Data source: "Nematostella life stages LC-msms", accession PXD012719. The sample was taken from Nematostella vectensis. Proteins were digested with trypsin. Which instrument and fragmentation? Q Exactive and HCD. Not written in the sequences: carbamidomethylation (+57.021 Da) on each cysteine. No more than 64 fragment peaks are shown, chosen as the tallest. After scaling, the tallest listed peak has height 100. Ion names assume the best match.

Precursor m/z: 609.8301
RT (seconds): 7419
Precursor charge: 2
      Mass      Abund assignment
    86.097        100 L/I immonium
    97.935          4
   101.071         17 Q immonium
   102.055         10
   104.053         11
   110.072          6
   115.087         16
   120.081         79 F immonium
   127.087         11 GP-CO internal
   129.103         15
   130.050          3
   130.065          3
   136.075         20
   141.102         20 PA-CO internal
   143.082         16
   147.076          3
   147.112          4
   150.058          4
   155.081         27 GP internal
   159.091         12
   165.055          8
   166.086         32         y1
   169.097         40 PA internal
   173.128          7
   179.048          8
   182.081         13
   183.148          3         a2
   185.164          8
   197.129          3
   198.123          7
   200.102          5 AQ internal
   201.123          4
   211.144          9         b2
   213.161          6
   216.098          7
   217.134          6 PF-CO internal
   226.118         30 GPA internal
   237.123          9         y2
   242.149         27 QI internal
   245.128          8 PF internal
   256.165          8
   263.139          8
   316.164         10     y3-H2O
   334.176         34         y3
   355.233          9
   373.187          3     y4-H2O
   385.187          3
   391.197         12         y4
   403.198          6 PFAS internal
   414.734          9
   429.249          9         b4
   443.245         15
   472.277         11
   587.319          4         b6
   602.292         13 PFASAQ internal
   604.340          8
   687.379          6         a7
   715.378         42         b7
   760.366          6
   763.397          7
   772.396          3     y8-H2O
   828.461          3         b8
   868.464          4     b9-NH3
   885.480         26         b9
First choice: LPFASAQIGPAF, probability 0.99
Formula: C59H87N13O15 | Monoisotopic mass: 1217.6445 Da | Precursor error: +1.0 ppm | Share of listed intensity explained: 68% | Bonds covered: 8 of 11 | Source protein: Glycine--tRNA ligase (NEMVEDRAFT_v1g162025, A7RRU7) | Protein's organism: Nematostella vectensis | Order taken from the database: L1-P2, F3-A4, S5-A6